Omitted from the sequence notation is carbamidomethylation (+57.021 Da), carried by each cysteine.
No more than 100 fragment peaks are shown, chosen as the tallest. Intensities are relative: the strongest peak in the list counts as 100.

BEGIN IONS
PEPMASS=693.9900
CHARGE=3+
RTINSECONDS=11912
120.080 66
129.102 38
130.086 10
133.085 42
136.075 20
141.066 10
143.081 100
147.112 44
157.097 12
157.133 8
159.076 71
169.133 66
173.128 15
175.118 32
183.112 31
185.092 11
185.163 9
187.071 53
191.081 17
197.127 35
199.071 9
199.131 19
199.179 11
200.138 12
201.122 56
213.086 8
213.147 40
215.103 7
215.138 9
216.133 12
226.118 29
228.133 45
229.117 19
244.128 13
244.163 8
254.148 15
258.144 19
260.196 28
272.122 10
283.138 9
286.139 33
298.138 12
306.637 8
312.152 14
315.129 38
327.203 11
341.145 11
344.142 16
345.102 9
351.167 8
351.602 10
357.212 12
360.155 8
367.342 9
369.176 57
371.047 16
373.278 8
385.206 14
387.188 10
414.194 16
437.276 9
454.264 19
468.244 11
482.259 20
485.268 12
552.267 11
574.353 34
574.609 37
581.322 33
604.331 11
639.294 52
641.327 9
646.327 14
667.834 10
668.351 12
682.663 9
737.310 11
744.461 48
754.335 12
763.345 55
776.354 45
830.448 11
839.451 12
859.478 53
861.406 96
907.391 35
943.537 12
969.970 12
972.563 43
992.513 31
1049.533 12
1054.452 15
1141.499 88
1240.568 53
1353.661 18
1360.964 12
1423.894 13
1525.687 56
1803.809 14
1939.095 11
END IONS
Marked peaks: 120.080 (imm. F); 129.102 (y1-H2O); 130.086 (y1-NH3); 143.081 (b1); 147.112 (y1); 216.133 (a2); 226.118 (b2-H2O); 244.128 (b2); 254.148 (int PVG); 258.144 (y2-H2O); 272.122 (int VGD); 286.139 (int GDI); 312.152 (int DPV); 341.145 (b3-H2O); 369.176 (int DPVG); 385.206 (int VGDI); 387.188 (y3-H2O); 482.259 (int PVGDI); 552.267 (y4); 574.609 (y15^3); 639.294 (y5); 754.335 (y13-H2O^2); 763.345 (y13^2); 776.354 (y6); 861.406 (y15^2); 907.391 (y7); 1054.452 (y8); 1141.499 (y9); 1240.568 (y10); 1353.661 (y11); 1525.687 (y13)
Top candidate: [+43.0058]-VTDPVGDIVSFMHSFEEK
Reliability: almost certain, 99%
PTMs: carbamylation on the N-terminus | Elemental formula: C92H138N22O31S | Mass error: -6.6 ppm | Intensity explained: 44% | Cleavages seen: 13 of 17 | Protein: FAS-associated factor 2 (FAF2, Q96CS3) | Residues: 129-146 | Taxon: Homo sapiens | Order not shown by the fragments: P4-V5, G6-D7, F15-E17

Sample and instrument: Material from Homo sapiens was analysed. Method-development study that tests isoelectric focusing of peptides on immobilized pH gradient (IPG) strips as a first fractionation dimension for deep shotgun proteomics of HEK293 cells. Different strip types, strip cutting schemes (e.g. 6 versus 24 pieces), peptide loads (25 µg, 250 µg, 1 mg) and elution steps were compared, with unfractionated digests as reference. Experimental condition: run type: fraction series; strain: HEK293; material: cells; dose: 1 mg peptide; fraction: 01. Digestion enzyme: trypsin. The fragmentation method was HCD.